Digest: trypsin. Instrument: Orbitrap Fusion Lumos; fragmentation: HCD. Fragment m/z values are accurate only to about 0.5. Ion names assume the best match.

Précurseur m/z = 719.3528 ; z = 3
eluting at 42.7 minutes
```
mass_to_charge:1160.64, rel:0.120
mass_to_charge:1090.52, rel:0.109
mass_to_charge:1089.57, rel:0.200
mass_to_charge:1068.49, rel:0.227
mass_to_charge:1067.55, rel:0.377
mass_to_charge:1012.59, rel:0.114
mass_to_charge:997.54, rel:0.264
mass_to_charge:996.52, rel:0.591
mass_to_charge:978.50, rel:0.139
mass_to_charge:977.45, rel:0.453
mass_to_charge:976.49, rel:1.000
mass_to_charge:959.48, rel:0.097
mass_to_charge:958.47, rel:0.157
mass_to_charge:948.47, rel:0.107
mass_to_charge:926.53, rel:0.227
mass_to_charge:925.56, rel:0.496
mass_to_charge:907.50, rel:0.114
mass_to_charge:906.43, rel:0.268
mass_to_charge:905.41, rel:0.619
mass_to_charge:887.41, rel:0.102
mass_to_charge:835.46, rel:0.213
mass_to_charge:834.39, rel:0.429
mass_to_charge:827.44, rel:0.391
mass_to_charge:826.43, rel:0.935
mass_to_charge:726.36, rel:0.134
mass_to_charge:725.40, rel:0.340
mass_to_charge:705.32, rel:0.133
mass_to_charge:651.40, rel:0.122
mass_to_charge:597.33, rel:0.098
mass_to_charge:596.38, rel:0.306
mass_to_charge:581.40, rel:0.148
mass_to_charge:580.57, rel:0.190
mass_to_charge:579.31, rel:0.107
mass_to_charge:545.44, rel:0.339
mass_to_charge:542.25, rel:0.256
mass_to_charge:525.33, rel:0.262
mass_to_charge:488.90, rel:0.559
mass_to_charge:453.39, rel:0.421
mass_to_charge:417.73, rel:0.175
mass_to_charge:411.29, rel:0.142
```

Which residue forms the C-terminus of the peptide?
That is lysine (K).

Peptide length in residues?
Residues: 20.

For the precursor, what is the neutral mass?
From (m/z − 1.00728) × 3 we get 2155.037 Da.

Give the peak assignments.
y3 +YTK: 411.29
y4 +N: 525.33
y5 +A: 596.38
y6 +E: 725.40
y7 +T: 826.43
y8 +V: 925.56
y9 +A: 996.52
y10 +A: 1067.55
b5: 542.25
b6 +Y: 705.32
b7 +E: 834.39
b7^2: 417.73
b8 +A: 905.41
b8^2: 453.39
b9 +A: 976.49
b9^2: 488.90
b10 +L: 1089.57
b10^2: 545.44
b11 +A: 1160.64
y5-NH3: 579.31
b8-H2O: 887.41
b9-H2O: 958.47
a9: 948.47
y5 13C: 597.33
y7 13C: 827.44
b7 13C: 835.46
b8 13C: 906.43
y8 13C: 926.53
b9-H2O 13C: 959.48
b9 13C: 977.45
y9 13C: 997.54
y10 13C: 1068.49
b10 13C: 1090.52

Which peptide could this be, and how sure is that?
1. PDLTDYEAALAAVTEANYTK | very strong

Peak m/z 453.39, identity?
The peak at m/z 453.39 is the ion b8^2, which here means the first 8 residues (PDLTDYEA), charge 2+.